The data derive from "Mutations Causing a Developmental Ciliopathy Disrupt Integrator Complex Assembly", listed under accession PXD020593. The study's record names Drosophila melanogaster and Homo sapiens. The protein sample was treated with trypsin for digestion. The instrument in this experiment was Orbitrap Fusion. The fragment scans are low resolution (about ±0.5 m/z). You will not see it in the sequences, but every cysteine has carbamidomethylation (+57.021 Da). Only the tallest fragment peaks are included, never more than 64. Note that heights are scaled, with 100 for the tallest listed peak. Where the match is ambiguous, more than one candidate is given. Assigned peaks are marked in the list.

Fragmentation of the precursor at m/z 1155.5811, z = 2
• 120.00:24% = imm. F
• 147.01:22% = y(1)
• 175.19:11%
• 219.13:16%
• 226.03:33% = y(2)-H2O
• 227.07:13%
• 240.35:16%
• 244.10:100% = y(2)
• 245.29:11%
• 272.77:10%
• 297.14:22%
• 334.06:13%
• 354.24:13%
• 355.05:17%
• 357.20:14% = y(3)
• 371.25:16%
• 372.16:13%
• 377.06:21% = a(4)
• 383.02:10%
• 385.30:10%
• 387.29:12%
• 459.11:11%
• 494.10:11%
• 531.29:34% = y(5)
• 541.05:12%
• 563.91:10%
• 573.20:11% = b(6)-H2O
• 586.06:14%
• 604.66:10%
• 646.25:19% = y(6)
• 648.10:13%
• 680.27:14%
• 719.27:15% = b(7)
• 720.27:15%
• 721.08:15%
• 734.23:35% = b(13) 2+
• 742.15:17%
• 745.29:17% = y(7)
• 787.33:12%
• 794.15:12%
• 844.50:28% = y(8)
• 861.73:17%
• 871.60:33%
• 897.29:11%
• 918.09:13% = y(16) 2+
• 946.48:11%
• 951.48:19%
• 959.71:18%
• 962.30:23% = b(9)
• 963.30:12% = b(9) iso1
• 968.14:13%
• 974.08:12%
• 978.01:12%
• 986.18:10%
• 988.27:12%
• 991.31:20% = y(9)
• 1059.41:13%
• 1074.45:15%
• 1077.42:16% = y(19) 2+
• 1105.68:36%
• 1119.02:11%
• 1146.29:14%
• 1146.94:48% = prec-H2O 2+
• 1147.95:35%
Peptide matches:
1. VGTFADKQDEDLFVVDSSLPK 99%
Mods: none | Molecular formula: C103H160N24O36 | Theoretical neutral mass: 2309.1427 Da | Mass error: +2.1 ppm | Explained intensity: 43% | Bonds covered: 12 of 20 | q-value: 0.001 | Source protein: Ribosome biogenesis protein NOP53 (CG1785, Q9W3C2) | Protein positions: 42-62